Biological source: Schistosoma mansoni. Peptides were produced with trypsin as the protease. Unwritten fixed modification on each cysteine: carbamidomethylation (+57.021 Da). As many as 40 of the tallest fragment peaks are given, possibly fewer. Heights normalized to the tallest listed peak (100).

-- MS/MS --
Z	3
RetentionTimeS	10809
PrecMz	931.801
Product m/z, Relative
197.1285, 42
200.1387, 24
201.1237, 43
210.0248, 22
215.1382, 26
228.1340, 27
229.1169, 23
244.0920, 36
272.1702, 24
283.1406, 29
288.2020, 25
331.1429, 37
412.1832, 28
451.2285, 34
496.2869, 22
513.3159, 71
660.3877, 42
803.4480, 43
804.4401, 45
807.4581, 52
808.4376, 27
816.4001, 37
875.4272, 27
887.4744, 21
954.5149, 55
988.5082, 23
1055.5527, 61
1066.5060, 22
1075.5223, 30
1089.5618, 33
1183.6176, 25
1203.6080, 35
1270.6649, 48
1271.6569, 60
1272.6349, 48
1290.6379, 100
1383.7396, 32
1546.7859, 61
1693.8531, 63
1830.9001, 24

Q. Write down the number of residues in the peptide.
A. The peptide is 24 residues long.

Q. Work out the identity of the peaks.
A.
- y2+, 288.2020
- y4+, 513.3159
- y5+, 660.3877
- y6+, 807.4581
- y7+, 954.5149
- y8+, 1055.5527
- y9+, 1183.6176
- y10+, 1270.6649
- y11+, 1383.7396
- y12+, 1546.7859
- y13+, 1693.8531
- y14+, 1830.9001
- y4-NH3+, 496.2869
- internal-PAN, 283.1406
- internal-PANE, 412.1832

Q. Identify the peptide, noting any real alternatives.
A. GVQPANEPIGHFYLSQTFFFPQIR, 99%